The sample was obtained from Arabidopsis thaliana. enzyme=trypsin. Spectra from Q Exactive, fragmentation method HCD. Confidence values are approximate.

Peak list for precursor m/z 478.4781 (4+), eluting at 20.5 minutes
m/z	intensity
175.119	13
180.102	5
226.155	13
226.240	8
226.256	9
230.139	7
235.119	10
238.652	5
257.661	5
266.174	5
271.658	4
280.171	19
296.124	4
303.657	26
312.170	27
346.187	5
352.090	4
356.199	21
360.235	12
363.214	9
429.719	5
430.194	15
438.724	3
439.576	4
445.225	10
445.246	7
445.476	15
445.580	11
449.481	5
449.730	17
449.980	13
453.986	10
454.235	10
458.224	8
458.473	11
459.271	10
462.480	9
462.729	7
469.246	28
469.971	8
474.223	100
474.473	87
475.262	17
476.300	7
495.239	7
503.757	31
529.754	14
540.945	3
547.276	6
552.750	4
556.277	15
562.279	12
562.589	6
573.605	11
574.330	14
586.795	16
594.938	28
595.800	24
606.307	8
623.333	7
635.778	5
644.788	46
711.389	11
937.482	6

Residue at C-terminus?
Arginine, i.e. R.

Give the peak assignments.
mz,ion
175.119,y_1 +R
360.235,y_3 +GK
475.262,y_4 +D
574.330,y_5 +V
711.389,y_6 +H
356.199,y_6^2
937.482,y_8 +PE
469.246,y_8^2
552.750,y_9^2 +S(ph)
644.788,y_11^2 +PS
430.194,y_11^3
562.589,y_14^3 +HLM(ox)
594.938,y_15^3 +P
226.155,b_2 +KP
363.214,b_3 +H
476.300,b_4 +L
238.652,b_4^2
623.333,b_5 +M(ox)
312.170,b_5^2
503.757,y_9-H3PO4^2
547.276,y_10-H3PO4^2
595.800,y_11-H3PO4^2
635.778,y_11-H2O^2
346.187,b_3-NH3
459.271,b_4-NH3
230.139,b_4-NH3^2
606.307,b_5-NH3
303.657,b_5-NH3^2
438.724,b_8-H3PO4^2
453.986,parent-H3PO4^4
462.480,parent-CH4SO^4
474.223,parent-NH3^4
235.119,internal-PH
352.090,internal-PSS(ph)
495.239,internal-PHLM(ox)
454.235,parent-H3PO4^4 M+1
462.729,parent-CH4SO^4 M+1
474.473,parent-NH3^4 M+1

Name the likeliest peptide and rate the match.
KPHLM(ox)PSS(ph)PEHVDGKR, very strong, 98%

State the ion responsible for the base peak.
Peak at m/z 474.223, assigned parent-NH3^4: the whole peptide after loss of ammonia.

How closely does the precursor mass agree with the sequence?
The computed m/z is 478.4790; the error is therefore -1.9 ppm.